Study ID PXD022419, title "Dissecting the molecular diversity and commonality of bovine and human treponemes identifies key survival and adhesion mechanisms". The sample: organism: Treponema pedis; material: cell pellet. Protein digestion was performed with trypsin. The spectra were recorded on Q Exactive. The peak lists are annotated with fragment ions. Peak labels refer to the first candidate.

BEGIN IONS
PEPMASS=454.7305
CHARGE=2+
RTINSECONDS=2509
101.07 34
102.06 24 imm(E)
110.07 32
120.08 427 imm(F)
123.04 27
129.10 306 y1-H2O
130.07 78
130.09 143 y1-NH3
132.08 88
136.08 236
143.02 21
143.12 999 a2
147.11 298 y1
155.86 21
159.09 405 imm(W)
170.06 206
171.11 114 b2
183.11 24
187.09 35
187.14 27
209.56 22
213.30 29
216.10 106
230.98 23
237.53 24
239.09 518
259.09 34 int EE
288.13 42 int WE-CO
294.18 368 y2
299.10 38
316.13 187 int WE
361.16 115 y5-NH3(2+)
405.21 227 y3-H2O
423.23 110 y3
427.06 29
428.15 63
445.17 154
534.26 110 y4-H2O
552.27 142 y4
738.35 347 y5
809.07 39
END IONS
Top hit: AVWEEFK
Certainty: almost certain, 99%
Other contenders: none
PTMs: none
Molecular formula: C44H61N9O12
Precursor mass error: +2.7 ppm
Explained intensity: 70%
Bonds covered: 5 of 6
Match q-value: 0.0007